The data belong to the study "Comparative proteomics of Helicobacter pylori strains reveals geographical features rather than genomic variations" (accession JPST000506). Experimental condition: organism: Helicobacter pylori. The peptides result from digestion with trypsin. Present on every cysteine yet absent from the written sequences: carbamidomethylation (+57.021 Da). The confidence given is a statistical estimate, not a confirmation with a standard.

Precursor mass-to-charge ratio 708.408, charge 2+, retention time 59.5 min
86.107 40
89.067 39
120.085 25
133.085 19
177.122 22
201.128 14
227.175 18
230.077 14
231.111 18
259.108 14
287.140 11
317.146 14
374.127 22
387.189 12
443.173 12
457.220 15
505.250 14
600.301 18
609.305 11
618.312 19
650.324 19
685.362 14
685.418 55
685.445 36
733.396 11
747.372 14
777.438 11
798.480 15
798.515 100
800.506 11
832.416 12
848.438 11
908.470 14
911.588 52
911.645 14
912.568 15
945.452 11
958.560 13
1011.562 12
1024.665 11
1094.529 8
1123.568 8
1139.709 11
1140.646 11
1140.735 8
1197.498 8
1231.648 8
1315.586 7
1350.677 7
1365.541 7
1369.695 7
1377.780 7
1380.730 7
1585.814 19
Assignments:
* 685.445 = y6
* 798.515 = y7
* 911.588 = y8
* 1024.665 = y9
* 1139.709 = y10
* 618.312 = b5
* 259.108 = b2-18
* 374.127 = b3-18
* 600.301 = b5-18
Call: EFDILIGINLLR, 90%
Mods: none; Elemental formula: C66H110N16O18; Calculated mass: 1414.8184 Da; Matched intensity: 30%; Cleavages seen: 5 of 11; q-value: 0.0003; Source protein: UvrABC system protein B (uvrB, P94846); Precursor neutral mass: 1414.801 Da; Residues whose order the peaks leave open: E1-F2, G7-R12